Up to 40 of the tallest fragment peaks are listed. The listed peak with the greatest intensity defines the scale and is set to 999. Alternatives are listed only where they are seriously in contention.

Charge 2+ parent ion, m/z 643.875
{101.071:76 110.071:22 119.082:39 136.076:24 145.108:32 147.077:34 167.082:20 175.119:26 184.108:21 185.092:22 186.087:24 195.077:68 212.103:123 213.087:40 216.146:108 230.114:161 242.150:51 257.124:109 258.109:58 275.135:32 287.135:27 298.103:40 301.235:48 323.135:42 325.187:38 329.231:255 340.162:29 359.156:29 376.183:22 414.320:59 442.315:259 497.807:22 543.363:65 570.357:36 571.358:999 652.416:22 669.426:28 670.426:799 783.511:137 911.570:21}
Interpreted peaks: 101.071 = immonium Q, 145.108 = cleaved tag, 147.077 = y2, 186.087 = QG internal, 212.103 = QT-18 internal, 216.146 = b1, 230.114 = QT internal, 242.150 = LQ internal, 257.124 = y3-18, 258.109 = y3-17, 275.135 = y3, 287.135 = TQG internal, 301.235 = a2, 329.231 = b2, 359.156 = y4-17, 376.183 = y4, 414.320 = a3, 442.315 = b3, 543.363 = a4, 571.358 = b4, 652.416 = b5-18, 670.426 = b5, 783.511 = b6, 911.570 = b7
Top candidate: (itraq4)-AILEVLQTQGA
Estimated confidence: 99%
Other possibilities: -
Chemical formula: C54[13C]3H99N14[15N]O18 | Calculated monoisotopic mass: 1285.7364 Da | Share of listed intensity explained: 87% | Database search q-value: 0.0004 | Protein match: Triokinase/FMN cyclase (Tkfc, Q8VC30) | Taxon: Mus musculus

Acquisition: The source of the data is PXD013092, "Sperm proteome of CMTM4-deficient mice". Source organism: Mus musculus. Proteins were cut into peptides with trypsin. Measurements were performed with Q Exactive as the instrument.